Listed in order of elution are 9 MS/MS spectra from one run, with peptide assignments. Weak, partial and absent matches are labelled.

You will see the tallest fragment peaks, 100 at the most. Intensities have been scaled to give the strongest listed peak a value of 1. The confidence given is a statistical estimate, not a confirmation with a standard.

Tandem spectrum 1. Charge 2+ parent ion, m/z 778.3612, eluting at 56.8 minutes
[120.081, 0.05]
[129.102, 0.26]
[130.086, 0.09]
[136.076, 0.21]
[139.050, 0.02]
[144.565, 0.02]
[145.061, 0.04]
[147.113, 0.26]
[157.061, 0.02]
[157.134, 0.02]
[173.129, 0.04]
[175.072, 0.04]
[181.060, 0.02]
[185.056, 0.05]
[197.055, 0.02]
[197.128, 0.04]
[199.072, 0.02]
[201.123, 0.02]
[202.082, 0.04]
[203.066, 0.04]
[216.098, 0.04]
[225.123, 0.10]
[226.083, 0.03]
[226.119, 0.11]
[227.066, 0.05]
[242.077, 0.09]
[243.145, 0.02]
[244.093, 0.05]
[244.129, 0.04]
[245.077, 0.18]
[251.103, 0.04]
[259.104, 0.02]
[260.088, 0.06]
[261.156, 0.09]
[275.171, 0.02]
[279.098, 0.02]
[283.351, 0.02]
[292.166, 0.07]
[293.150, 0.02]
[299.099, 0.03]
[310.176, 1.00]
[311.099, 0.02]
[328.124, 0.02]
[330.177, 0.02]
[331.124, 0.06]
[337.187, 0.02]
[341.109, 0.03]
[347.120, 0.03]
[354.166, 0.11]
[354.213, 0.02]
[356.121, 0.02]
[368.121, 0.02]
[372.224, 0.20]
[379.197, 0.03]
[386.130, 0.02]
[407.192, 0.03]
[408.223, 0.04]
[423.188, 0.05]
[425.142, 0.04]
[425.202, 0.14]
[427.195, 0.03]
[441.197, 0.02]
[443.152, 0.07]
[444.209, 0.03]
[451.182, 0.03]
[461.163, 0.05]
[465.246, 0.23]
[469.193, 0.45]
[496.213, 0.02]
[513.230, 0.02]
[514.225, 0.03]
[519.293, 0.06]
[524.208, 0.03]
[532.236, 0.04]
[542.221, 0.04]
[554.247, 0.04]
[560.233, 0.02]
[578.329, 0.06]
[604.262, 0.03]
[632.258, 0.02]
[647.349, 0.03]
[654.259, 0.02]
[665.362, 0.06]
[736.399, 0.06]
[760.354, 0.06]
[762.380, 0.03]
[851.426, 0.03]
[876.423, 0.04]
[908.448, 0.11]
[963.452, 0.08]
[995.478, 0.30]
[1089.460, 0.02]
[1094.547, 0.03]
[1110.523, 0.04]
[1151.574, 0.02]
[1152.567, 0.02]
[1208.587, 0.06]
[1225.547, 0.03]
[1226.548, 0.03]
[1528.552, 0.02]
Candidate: DSGSGGVSGDASIGFNK with an M+1 precursor, 90%
Assigned peaks: {"120.081": "imm. F", "129.102": "y1-H2O", "130.086": "y1-NH3", "147.113": "y1", "175.072": "a2", "185.056": "b2-H2O", "202.082": "internal GSG", "203.066": "b2", "242.077": "b3-H2O", "243.145": "y2-H2O", "244.093": "internal GDA", "244.129": "y2-NH3", "259.104": "internal GSGG", "260.088": "b3", "261.156": "y2", "331.124": "internal SGDA", "347.120": "b4", "386.130": "b5-H2O", "408.223": "y3", "443.152": "b6-H2O", "461.163": "b6", "465.246": "y4", "532.236": "a7", "542.221": "b7-H2O", "560.233": "b7", "578.329": "y5", "647.349": "y6-H2O", "665.362": "y6", "736.399": "y7", "851.426": "y8", "908.448": "y9", "995.478": "y10", "1094.547": "y11", "1151.574": "y12", "1152.567": "y12 isotope", "1208.587": "y13"}

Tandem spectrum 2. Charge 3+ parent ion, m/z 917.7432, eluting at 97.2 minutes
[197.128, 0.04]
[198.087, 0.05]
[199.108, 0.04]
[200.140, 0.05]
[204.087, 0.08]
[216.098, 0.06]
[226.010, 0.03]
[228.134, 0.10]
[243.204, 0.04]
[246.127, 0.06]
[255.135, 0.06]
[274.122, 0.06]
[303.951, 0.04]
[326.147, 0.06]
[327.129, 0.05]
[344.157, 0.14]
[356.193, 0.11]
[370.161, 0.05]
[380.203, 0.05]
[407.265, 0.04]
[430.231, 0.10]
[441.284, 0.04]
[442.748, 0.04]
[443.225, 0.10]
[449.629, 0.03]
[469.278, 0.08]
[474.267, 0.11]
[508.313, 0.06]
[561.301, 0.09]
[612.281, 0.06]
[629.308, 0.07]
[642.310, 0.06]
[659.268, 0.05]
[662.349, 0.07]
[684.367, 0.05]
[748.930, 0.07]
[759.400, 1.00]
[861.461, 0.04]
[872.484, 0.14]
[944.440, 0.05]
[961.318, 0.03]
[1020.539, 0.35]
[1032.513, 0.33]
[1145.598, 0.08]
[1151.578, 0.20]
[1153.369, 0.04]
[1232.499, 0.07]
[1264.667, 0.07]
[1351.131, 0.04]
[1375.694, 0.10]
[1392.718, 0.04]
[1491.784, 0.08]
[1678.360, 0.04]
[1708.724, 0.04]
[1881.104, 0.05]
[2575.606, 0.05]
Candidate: AGINLC[Carbamidomethyl]SNNN[Deamidated]GDC[Carbamidomethyl]SQLC[Carbamidomethyl]LPTSPTTR, 75% or AGINLC[Carbamidomethyl]SNN[Deamidated]NGDC[Carbamidomethyl]SQLC[Carbamidomethyl]LPTSPTTR, 5%
Assigned peaks for the leading candidate: {"198.087": "internal SQ-H2O", "199.108": "internal PT", "200.140": "internal IN-CO", "216.098": "internal SQ", "228.134": "internal IN", "246.127": "internal LC[Carbamidomethyl]-CO", "274.122": "internal LC[Carbamidomethyl]", "356.193": "b4", "380.203": "y7²⁺", "441.284": "a5", "469.278": "b5", "474.267": "y4", "561.301": "y5", "612.281": "b6-NH3", "629.308": "b6", "662.349": "y6", "759.400": "y7", "872.484": "y8", "1032.513": "y9", "1145.598": "y10"}

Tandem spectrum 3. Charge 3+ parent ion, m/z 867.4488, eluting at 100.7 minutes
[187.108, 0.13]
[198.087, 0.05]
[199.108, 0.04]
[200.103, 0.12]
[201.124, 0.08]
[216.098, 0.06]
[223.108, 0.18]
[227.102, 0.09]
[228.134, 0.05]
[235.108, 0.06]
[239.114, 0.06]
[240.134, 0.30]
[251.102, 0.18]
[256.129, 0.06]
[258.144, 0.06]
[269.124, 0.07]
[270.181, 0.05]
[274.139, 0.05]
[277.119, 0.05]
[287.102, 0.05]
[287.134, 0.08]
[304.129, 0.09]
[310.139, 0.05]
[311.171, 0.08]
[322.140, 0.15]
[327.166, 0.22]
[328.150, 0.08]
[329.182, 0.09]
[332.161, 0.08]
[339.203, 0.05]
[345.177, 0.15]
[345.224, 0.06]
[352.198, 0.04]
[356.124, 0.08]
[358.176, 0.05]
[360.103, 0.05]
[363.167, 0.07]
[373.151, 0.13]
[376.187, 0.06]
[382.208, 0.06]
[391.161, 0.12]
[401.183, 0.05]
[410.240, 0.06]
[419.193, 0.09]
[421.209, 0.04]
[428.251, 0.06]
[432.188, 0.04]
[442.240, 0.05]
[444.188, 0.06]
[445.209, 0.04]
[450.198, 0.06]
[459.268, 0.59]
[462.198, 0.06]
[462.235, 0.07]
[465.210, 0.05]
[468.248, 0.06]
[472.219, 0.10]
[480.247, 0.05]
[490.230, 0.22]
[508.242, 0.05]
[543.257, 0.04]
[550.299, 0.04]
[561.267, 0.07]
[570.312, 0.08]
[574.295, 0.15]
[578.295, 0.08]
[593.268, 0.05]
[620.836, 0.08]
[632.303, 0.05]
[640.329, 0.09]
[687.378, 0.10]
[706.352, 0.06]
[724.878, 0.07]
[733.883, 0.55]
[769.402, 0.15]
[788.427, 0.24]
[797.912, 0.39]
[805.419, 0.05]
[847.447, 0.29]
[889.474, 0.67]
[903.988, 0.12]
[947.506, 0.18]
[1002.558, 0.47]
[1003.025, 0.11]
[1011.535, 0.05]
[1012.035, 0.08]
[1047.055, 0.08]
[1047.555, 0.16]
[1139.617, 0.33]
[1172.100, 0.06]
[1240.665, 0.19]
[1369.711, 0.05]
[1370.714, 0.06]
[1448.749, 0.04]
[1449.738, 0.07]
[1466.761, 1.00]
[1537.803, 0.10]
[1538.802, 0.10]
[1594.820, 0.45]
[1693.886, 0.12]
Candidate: ASVSYAQSLVGAPETHLTTLDNGLR, 99%
Assigned peaks: {"187.108": "internal SV", "198.087": "internal QS-H2O", "199.108": "internal PE-CO", "200.103": "internal AQ", "201.124": "internal SL", "216.098": "internal QS", "223.108": "internal SY-CO", "227.102": "internal PE", "228.134": "internal VGA", "235.108": "internal YA", "239.114": "internal TH", "240.134": "b3-H2O", "251.102": "internal SY", "256.129": "internal SVS-H2O", "258.144": "b3", "269.124": "internal AQS-H2O", "270.181": "internal LVG", "274.139": "internal SVS", "287.134": "internal AQS", "304.129": "internal SYA-H2O", "310.139": "internal PET-H2O", "311.171": "internal QSL-H2O", "322.140": "internal SYA", "327.166": "b4-H2O", "328.150": "internal PET", "329.182": "internal QSL", "345.177": "b4", "345.224": "y3", "352.198": "internal THL", "363.167": "internal YAQ", "421.209": "internal VSYA", "428.251": "internal QSLV", "442.240": "y4-NH3", "450.198": "internal SYAQ", "459.268": "y4", "465.210": "internal PETH", "480.247": "a5", "490.230": "b5-H2O", "508.242": "b5", "561.267": "b6-H2O", "570.312": "y10²⁺", "574.295": "y5", "578.295": "internal PETHL", "620.836": "y11²⁺", "687.378": "y6", "724.878": "y13-H2O²⁺", "733.883": "y13²⁺", "769.402": "y14²⁺", "788.427": "y7", "797.912": "y15²⁺", "847.447": "y16²⁺", "889.474": "y8", "903.988": "y17²⁺", "947.506": "y18²⁺", "1002.558": "y9", "1003.025": "y19-NH3²⁺", "1011.535": "y19²⁺", "1012.035": "y19²⁺ isotope", "1047.055": "y20²⁺", "1047.555": "y20²⁺ isotope", "1139.617": "y10", "1172.100": "y22²⁺", "1240.665": "y11", "1369.711": "y12", "1370.714": "y12 isotope", "1448.749": "y13-H2O", "1449.738": "y13-NH3", "1466.761": "y13", "1537.803": "y14", "1538.802": "y14 isotope", "1594.820": "y15", "1693.886": "y16"}

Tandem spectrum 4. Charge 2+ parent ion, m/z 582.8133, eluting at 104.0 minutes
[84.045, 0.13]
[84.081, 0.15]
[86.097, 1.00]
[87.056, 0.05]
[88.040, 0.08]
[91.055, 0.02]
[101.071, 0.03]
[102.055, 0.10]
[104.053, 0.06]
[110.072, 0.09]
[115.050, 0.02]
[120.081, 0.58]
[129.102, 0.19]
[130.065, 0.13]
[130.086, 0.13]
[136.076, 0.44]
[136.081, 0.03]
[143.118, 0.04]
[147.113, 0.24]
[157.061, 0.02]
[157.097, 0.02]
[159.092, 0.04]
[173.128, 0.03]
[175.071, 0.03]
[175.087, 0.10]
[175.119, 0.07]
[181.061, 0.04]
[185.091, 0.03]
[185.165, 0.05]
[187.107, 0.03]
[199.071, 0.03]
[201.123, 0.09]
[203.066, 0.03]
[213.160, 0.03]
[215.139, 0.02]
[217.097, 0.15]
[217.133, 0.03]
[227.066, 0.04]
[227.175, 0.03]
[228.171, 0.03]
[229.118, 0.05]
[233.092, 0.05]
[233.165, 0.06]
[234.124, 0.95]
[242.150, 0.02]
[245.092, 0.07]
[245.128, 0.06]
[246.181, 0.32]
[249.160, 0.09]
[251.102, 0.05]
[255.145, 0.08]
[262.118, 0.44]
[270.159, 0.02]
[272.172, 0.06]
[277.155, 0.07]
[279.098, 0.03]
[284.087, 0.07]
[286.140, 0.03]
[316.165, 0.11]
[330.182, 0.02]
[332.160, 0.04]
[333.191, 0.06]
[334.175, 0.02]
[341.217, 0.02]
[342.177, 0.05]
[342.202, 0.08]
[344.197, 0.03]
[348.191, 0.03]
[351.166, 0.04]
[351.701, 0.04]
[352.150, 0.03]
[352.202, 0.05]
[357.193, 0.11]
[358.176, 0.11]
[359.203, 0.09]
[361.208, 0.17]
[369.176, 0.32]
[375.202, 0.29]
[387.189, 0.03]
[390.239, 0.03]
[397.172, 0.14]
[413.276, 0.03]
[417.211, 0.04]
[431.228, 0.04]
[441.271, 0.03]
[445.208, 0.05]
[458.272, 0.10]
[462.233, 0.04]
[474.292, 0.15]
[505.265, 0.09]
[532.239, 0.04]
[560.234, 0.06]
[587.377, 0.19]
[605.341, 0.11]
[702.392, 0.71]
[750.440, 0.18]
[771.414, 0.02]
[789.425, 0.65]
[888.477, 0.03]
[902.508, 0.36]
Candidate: NFLSPFVSPR with an M+1 precursor, 99%
Assigned peaks: {"86.097": "imm. L/I", "87.056": "a1", "120.081": "imm. F", "157.097": "internal SP-CO", "173.128": "internal LS-CO", "175.119": "y1", "185.091": "internal SP", "187.107": "internal VS", "201.123": "internal LS", "217.133": "internal PF-CO", "234.124": "a2", "245.092": "b2-NH3", "245.128": "internal PF", "255.145": "y2-NH3", "262.118": "b2", "272.172": "y2", "316.165": "internal FVS-H2O", "330.182": "internal FLS-H2O", "332.160": "internal SPF", "334.175": "internal FVS", "342.177": "y3-NH3", "344.197": "internal PFV", "348.191": "internal FLS", "351.701": "y6²⁺", "352.202": "y6²⁺ isotope", "357.193": "b3-H2O", "358.176": "b3-NH3", "359.203": "y3", "375.202": "b3", "431.228": "internal SPFV", "445.208": "b4-NH3", "458.272": "y4", "462.233": "b4", "605.341": "y5", "702.392": "y6", "771.414": "y7-H2O", "789.425": "y7", "902.508": "y8"}

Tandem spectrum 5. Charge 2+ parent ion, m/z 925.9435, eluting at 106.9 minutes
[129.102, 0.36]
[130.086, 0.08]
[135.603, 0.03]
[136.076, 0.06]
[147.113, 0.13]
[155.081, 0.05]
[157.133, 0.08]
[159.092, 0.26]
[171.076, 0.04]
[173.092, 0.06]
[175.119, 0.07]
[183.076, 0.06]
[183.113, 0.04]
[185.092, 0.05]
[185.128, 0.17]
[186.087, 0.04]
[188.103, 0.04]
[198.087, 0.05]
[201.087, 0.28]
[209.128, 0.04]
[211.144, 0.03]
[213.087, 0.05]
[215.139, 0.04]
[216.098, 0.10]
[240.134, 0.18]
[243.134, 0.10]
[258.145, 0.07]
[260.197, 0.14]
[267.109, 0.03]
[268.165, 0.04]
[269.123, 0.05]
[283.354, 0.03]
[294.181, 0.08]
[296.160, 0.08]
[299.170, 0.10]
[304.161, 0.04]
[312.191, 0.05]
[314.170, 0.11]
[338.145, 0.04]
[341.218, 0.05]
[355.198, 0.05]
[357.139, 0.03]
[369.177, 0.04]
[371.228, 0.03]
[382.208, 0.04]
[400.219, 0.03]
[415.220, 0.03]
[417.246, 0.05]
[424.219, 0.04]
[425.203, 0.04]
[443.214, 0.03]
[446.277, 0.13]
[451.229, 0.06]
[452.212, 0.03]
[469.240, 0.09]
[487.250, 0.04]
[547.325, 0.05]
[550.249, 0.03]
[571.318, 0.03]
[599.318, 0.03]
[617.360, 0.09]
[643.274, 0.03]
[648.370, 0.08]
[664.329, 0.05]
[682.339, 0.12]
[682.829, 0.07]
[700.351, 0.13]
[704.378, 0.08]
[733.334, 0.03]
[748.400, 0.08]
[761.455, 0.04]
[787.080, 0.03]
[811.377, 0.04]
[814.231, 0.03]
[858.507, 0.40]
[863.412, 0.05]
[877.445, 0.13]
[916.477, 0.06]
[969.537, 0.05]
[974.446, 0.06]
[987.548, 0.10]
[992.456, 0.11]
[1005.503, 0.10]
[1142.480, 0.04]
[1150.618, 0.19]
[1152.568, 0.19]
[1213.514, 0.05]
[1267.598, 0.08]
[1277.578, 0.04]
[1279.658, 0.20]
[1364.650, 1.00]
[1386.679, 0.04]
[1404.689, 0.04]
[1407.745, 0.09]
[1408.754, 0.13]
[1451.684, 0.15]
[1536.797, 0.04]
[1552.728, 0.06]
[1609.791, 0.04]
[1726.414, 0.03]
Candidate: LANTSPDFQEMSLLER, 90%
Assigned peaks: {"157.133": "a2", "175.119": "y1", "185.128": "b2", "299.170": "b3", "304.161": "y2", "382.208": "b4-H2O", "400.219": "b4", "417.246": "y3", "469.240": "b5-H2O", "487.250": "b5", "617.360": "y5", "682.829": "y11²⁺", "748.400": "y6", "877.445": "y7", "1005.503": "y8", "1152.568": "y9", "1267.598": "y10", "1364.650": "y11", "1451.684": "y12", "1552.728": "y13"}

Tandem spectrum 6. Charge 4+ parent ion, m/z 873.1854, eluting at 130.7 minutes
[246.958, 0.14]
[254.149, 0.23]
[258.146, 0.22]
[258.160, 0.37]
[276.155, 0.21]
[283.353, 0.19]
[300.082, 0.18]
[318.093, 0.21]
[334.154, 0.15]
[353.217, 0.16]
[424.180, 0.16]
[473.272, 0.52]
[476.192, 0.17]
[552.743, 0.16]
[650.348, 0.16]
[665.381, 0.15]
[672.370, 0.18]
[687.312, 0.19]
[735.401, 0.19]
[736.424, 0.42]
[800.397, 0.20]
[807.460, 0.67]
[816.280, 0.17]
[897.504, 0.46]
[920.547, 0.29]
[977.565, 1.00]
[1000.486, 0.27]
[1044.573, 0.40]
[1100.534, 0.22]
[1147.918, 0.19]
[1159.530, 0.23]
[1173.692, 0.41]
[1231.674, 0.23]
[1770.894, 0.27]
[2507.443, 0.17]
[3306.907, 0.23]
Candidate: ESGYLHIQATKPDTAGC[Carbamidomethyl]GLN[Deamidated]DSPVGLAAYILEK, 80% or ESGYLHIQATKPDTAGC[Carbamidomethyl]GLNDSPVGLAAYILEK with an M+1 precursor, 5%
Either deamidation, or the instrument picked a heavier isotope.
Assigned peaks for the leading candidate: {"254.149": "internal PVG", "258.146": "y2-H2O", "276.155": "y2", "300.082": "internal N[Deamidated]DS-H2O", "318.093": "internal N[Deamidated]DS", "665.381": "y5", "687.312": "b6", "736.424": "y6", "800.397": "b7", "807.460": "y7", "920.547": "y8", "977.565": "y9", "1000.486": "b19²⁺", "1100.534": "b10", "1173.692": "y11"}

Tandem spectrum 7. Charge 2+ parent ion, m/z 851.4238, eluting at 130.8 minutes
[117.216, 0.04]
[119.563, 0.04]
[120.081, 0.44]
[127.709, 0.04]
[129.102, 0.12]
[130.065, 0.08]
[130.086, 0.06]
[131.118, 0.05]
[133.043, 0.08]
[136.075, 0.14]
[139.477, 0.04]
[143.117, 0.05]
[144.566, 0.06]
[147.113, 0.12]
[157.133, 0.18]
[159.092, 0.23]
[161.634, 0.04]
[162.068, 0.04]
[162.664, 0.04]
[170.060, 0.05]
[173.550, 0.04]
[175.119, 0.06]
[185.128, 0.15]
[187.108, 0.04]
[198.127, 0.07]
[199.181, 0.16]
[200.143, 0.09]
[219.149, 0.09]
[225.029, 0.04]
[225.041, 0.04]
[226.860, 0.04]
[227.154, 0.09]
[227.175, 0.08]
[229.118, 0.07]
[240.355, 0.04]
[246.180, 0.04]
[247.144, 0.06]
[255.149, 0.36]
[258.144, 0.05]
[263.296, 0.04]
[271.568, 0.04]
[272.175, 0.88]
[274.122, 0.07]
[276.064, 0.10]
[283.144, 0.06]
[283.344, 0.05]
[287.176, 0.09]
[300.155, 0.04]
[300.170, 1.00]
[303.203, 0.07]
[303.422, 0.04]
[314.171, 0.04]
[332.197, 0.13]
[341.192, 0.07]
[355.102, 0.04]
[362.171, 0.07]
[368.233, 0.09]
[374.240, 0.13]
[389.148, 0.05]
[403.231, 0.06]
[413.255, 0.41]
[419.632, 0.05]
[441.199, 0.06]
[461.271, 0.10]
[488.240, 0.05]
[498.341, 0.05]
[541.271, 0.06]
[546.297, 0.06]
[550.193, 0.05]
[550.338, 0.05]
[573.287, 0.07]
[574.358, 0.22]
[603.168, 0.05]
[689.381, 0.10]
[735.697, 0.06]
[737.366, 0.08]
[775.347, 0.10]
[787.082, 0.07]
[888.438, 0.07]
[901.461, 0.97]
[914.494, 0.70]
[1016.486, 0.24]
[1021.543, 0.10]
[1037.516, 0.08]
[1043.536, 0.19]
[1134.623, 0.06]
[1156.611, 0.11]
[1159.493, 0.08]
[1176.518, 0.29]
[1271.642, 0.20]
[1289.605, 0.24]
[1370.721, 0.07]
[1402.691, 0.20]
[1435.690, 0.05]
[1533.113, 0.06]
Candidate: WLLLC[Carbamidomethyl]DPDDLSAGVK, 90%
Assigned peaks: {"129.102": "y1-H2O", "130.086": "y1-NH3", "133.043": "imm. C(cam)", "147.113": "y1", "159.092": "imm. W", "199.181": "internal LL-CO", "227.175": "internal LL", "229.118": "internal DL", "246.180": "y2", "272.175": "a2", "274.122": "internal LC[Carbamidomethyl]", "276.064": "internal C[Carbamidomethyl]D", "300.170": "b2", "303.203": "y3", "374.240": "y4", "389.148": "internal LC[Carbamidomethyl]D", "413.255": "b3", "441.199": "internal PDDL", "461.271": "y5", "574.358": "y6", "689.381": "y7", "901.461": "y9", "1016.486": "y10", "1159.493": "y11-NH3", "1176.518": "y11", "1289.605": "y12", "1402.691": "y13"}

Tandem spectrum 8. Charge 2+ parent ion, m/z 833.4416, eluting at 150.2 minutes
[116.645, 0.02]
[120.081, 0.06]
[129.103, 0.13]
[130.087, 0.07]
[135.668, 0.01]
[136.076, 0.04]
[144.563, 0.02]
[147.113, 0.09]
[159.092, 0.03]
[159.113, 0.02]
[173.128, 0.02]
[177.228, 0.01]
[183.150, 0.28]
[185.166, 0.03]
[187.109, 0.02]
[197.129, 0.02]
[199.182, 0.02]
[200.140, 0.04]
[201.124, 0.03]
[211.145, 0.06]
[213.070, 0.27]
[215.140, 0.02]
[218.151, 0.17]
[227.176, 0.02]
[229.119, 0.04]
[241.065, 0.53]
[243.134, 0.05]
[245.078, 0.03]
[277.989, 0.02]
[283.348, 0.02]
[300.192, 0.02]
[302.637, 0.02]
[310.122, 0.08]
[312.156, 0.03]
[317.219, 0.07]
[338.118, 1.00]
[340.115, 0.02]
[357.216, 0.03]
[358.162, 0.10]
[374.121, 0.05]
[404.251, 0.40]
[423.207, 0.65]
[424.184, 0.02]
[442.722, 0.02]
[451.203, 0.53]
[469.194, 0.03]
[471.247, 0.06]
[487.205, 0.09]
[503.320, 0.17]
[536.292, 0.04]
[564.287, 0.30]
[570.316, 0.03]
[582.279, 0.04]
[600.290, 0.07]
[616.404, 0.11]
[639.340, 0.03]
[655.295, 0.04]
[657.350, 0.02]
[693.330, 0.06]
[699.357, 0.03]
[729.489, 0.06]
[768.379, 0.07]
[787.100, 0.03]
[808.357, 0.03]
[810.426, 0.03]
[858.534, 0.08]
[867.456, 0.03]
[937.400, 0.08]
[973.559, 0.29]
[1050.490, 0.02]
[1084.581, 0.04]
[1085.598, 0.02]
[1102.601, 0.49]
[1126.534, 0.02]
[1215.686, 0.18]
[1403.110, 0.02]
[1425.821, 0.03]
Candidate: C[Pyro-carbamidomethyl]PPLLEDELLVSVAK, 75%
Assigned peaks: {"129.103": "y1-H2O", "130.087": "y1-NH3", "147.113": "y1", "159.113": "internal VS-CO", "183.150": "internal PL-CO", "187.109": "internal VS", "199.182": "internal LL-CO", "200.140": "y2-H2O", "201.124": "y2-NH3", "211.145": "internal PL", "213.070": "a2", "215.140": "internal LE-CO", "218.151": "y2", "227.176": "internal LL", "241.065": "b2", "243.134": "internal LE", "245.078": "internal ED", "300.192": "y3-NH3", "310.122": "a3", "317.219": "y3", "338.118": "b3", "357.216": "internal VSVA", "358.162": "internal LED", "374.121": "internal EDE", "404.251": "y4", "423.207": "a4", "451.203": "b4", "471.247": "internal LLED", "487.205": "internal LEDE", "503.320": "y5", "536.292": "a5", "564.287": "b5", "616.404": "y6", "693.330": "b6", "729.489": "y7", "808.357": "b7", "858.534": "y8", "937.400": "b8", "973.559": "y9", "1050.490": "b9", "1102.601": "y10", "1215.686": "y11", "1425.821": "y13"}

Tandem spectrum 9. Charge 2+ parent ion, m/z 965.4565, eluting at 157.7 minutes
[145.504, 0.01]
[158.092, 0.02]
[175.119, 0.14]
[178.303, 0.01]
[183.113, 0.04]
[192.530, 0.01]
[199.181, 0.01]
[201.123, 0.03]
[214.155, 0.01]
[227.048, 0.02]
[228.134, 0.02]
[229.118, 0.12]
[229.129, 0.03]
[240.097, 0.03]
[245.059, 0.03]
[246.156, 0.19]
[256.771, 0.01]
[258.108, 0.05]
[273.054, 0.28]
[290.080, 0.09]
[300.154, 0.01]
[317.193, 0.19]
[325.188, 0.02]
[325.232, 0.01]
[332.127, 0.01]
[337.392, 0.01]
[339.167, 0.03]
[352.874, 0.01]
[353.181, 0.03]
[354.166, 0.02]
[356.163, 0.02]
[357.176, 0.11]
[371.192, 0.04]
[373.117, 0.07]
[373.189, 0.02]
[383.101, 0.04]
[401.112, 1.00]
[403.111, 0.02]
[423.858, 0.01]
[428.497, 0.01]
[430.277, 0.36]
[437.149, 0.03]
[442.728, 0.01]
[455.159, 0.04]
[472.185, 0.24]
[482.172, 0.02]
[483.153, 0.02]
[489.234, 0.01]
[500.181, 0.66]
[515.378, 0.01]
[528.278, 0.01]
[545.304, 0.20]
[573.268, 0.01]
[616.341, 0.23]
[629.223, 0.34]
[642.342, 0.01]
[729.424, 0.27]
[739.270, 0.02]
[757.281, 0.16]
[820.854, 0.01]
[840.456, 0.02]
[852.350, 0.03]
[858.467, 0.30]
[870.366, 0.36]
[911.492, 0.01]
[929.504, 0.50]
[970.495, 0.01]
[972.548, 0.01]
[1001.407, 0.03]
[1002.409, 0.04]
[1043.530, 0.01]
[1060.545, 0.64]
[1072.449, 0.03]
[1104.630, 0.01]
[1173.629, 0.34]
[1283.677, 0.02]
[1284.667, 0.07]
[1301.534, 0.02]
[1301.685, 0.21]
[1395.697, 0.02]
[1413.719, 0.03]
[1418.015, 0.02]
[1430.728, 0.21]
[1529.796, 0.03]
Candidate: C[Pyro-carbamidomethyl]EQVEQLMAELADLAAR, 75%
Assigned peaks: {"158.092": "y1-NH3", "175.119": "y1", "201.123": "internal VE-CO", "228.134": "internal QV", "229.118": "internal VE", "229.129": "y2-NH3", "240.097": "internal EQ-H2O", "245.059": "a2", "246.156": "y2", "258.108": "internal EQ", "273.054": "b2", "300.154": "internal LAD", "317.193": "y3", "332.127": "internal MAE", "339.167": "internal EQV-H2O", "353.181": "internal EQL-H2O", "357.176": "internal EQV", "371.192": "internal EQL", "373.117": "a3", "373.189": "internal QLM", "383.101": "b3-H2O", "401.112": "b3", "430.277": "y4", "472.185": "a4", "482.172": "b4-H2O", "483.153": "b4-NH3", "500.181": "b4", "528.278": "y5-NH3", "545.304": "y5", "616.341": "y6", "629.223": "b5", "642.342": "y12-H2O²⁺", "729.424": "y7", "739.270": "b6-H2O", "757.281": "b6", "840.456": "y8-H2O", "852.350": "b7-H2O", "858.467": "y8", "870.366": "b7", "911.492": "y9-H2O", "929.504": "y9", "1001.407": "b8", "1060.545": "y10", "1072.449": "b9", "1173.629": "y11", "1283.677": "y12-H2O", "1284.667": "y12-NH3", "1301.685": "y12", "1430.728": "y13", "1529.796": "y14"}

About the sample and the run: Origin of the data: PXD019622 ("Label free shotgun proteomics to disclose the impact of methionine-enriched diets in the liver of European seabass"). Taxonomy: Dicentrarchus labrax. Recorded for this sample: material: liver; time: 85 days of feeding. Proteolysis: trypsin. Spectrometer: Q Exactive.